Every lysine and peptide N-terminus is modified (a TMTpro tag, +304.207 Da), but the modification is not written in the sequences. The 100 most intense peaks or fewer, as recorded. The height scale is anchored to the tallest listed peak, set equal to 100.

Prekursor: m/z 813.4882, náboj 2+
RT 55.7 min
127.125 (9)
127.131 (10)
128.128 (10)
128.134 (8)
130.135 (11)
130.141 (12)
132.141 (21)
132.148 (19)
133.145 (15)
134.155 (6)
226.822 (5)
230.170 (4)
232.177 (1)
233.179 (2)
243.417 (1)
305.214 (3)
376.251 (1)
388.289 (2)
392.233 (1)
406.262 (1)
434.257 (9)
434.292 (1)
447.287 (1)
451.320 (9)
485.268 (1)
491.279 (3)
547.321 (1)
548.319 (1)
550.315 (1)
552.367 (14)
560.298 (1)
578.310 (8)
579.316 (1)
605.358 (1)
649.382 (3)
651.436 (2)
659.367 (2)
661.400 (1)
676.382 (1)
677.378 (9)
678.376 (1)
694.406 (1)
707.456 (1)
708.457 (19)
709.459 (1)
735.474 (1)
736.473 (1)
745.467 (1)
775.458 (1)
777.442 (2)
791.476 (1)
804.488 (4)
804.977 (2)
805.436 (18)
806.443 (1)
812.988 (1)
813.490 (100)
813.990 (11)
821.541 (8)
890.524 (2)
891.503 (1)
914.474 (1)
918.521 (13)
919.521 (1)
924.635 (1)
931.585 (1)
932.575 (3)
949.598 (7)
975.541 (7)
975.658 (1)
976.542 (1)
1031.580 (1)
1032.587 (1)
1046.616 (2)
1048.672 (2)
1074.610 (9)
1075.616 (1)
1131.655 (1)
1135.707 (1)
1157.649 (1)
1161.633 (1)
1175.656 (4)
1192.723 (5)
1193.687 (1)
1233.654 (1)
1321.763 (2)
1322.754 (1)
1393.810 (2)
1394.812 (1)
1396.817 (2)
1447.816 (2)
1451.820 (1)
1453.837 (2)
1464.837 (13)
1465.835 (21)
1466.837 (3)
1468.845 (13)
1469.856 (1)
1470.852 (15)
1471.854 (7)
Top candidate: EGSVQIGVTK
Match probability: 0.99
Mods: only the fixed ones | Precursor mass error: -1.6 ppm | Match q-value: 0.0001 | Precursor neutral mass: 1624.962 Da
Ions assigned: reporter at 127.125, reporter at 127.131, reporter at 128.128, reporter at 128.134, reporter at 130.135, reporter at 130.141, reporter at 132.141, reporter at 132.148, reporter at 133.145, reporter at 134.155, whole tag at 305.214, a_1 at 406.262, b_1 at 434.257, y_1-17 at 434.292, y_1 at 451.320, b_2 at 491.279, a_3 at 550.315, y_2 at 552.367, b_3-18 at 560.298, b_3 at 578.310, b_3+i at 579.316, a_4 at 649.382, y_3 at 651.436, b_4-18 at 659.367, b_4 at 677.378, b_4+i at 678.376, y_4 at 708.457, y_4+i at 709.459, a_5 at 777.442, precursor-18^2 at 804.488, precursor-17^2 at 804.977, b_5 at 805.436, b_5+i at 806.443, precursor^2 at 813.490, precursor^2+i at 813.990, y_5 at 821.541, a_6 at 890.524, b_6 at 918.521, b_6+i at 919.521, y_6-18 at 931.585, y_6-17 at 932.575, y_6 at 949.598, b_7 at 975.541, b_7+i at 976.542, a_8 at 1046.616, y_7 at 1048.672, b_8 at 1074.610, b_8+i at 1075.616, y_8 at 1135.707, b_9-18 at 1157.649, b_9 at 1175.656, y_9 at 1192.723

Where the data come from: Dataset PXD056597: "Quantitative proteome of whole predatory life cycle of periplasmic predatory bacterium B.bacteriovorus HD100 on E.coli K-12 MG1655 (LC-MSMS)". Material from Bdellovibrio bacteriovorus HD100 was analysed. Experimental condition: strain: HD100 and K-12 MG1655; material: cell pellet; genotype: wild type; medium: Ca/HEPES buffer. The protease here was trypsin. Tandem mass spectra were obtained on Orbitrap Fusion Lumos.